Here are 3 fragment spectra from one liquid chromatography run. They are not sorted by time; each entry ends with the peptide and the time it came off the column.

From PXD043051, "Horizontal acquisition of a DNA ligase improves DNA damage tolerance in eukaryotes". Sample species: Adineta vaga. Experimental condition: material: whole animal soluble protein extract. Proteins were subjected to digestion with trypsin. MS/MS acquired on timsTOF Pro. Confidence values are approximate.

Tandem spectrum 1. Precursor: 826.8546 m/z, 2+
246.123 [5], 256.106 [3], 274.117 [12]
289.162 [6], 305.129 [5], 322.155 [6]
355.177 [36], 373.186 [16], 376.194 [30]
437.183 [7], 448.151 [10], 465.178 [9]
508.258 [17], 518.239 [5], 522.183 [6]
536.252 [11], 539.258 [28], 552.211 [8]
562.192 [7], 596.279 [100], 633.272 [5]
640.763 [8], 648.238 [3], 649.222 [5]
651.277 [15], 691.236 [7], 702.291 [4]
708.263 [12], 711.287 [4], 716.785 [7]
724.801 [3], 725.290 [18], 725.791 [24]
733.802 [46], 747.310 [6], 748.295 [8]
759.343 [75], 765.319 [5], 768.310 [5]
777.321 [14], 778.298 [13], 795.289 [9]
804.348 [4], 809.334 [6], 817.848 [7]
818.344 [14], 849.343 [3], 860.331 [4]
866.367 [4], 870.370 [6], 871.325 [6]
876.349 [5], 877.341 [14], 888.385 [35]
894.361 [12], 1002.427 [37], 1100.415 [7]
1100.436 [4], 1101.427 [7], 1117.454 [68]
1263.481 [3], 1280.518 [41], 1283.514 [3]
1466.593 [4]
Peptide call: VSWYDNEYGYSNR, almost certain, 99%
Peak identities:
SW-CO internal: 246.123
SW-H2O internal: 256.106
SW internal: 274.117
y2: 289.162
b3-H2O: 355.177
b3: 373.186
y3: 376.194
SWY internal: 437.183
WYD internal: 465.178
a4: 508.258
b4-H2O: 518.239
YDNE internal: 522.183
b4: 536.252
y4: 539.258
SWYD internal: 552.211
y5: 596.279
b5-H2O: 633.272
y10²⁺: 640.763
b5: 651.277
y11-H2O²⁺: 724.801
y11-NH3²⁺: 725.290
y11-NH3²⁺ isotope: 725.791
y11²⁺: 733.802
b6-H2O: 747.310
b6-NH3: 748.295
y6: 759.343
b6: 765.319
y12-H2O²⁺: 768.310
y12²⁺: 777.321
parent-H2O²⁺: 817.848
parent-NH3²⁺: 818.344
a7: 866.367
y7-H2O: 870.370
b7-H2O: 876.349
b7-NH3: 877.341
y7: 888.385
b7: 894.361
y8: 1002.427
y9-NH3: 1100.436
y9: 1117.454
y10-NH3: 1263.481
y10: 1280.518
y11: 1466.593
RT (min): 45.7

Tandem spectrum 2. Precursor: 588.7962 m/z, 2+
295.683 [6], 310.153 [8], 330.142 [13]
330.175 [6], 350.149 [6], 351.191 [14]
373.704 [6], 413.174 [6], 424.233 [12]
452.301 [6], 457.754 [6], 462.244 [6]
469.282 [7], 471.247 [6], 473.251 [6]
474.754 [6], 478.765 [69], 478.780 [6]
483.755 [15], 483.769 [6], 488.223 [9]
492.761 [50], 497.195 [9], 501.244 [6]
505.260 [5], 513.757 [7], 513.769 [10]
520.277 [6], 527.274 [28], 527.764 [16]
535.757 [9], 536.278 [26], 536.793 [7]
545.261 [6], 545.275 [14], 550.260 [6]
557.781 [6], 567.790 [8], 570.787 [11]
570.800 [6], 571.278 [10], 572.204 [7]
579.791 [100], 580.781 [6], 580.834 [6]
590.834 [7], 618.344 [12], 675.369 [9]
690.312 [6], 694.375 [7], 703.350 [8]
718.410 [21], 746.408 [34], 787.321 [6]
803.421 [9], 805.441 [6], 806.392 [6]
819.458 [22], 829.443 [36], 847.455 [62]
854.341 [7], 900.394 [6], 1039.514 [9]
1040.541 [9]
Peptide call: HGRPGIGATHSS, almost certain, 99%
Peak identities:
ATH internal: 310.153
y3: 330.142
b3: 351.191
b8²⁺: 373.704
y4-H2O: 413.174
b9²⁺: 424.233
b10-H2O²⁺: 483.755
b10²⁺: 492.761
b5: 505.260
y11²⁺: 520.277
b11-H2O²⁺: 527.274
b11-NH3²⁺: 527.764
b11²⁺: 536.278
parent-H2O²⁺: 579.791
b6: 618.344
b7: 675.369
a8: 718.410
b8: 746.408
a9: 819.458
b9-H2O: 829.443
b9: 847.455
y11: 1039.514
RT (min): 2.3

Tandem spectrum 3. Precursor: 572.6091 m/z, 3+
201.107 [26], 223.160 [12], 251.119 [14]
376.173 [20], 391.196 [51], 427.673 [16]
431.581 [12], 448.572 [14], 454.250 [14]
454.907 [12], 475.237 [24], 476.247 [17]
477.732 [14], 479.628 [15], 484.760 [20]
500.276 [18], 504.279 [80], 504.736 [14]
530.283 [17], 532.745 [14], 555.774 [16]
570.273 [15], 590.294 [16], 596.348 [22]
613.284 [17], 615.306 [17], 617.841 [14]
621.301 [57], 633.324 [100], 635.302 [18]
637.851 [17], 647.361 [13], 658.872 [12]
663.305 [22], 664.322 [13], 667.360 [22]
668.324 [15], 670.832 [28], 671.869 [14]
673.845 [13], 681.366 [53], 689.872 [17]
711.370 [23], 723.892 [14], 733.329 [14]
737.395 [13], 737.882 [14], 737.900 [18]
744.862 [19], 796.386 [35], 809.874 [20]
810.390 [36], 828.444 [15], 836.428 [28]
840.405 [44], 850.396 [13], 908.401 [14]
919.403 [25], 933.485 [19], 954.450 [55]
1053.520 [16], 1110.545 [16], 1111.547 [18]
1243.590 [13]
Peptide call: PMFVMGVNEDKYTGK, almost certain, 99%
Peak identities:
a2: 201.107
b3: 376.173
b4: 475.237
y8²⁺: 477.732
y10²⁺: 555.774
y5: 596.348
y11²⁺: 621.301
a6: 635.302
b6: 663.305
y12²⁺: 670.832
y6: 711.370
y14²⁺: 809.874
y7: 840.405
y8: 954.450
y9: 1053.520
y10: 1110.545
y10 isotope: 1111.547
RT (min): 56.7